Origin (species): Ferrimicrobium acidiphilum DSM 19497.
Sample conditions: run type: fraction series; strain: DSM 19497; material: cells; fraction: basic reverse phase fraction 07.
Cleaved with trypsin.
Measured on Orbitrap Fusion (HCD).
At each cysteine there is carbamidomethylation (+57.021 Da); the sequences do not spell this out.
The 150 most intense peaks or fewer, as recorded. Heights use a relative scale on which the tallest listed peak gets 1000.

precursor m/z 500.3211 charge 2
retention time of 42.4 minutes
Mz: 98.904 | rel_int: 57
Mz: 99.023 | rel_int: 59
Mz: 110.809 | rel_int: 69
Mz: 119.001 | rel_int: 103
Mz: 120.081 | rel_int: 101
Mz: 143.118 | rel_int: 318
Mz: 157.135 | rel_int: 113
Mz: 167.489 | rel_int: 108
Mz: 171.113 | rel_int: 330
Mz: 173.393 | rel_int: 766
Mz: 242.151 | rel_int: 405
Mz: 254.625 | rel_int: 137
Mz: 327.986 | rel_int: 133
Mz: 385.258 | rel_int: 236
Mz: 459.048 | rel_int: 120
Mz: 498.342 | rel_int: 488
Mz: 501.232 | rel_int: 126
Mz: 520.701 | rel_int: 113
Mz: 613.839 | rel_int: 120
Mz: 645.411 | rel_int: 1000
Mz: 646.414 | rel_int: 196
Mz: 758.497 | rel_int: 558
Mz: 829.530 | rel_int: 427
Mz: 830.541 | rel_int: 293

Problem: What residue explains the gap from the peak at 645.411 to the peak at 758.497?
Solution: Observed difference: 113.086. Matching residue: leucine or isoleucine (L/I). Residue mass: 113.084.

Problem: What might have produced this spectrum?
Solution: GLALFLLPR (almost certain, 99%)

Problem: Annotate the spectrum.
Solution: 385.258 is y3, 498.342 is y4, 645.411 is y5, 758.497 is y6, 829.530 is y7, 171.113 is b2, 242.151 is b3, 143.118 is a2, 120.081 is immonium F, 646.414 is y5 isotope

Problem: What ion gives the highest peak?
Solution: Ion y5 is the peak at m/z 645.411: the last 5 residues (FLLPR), charge 1+.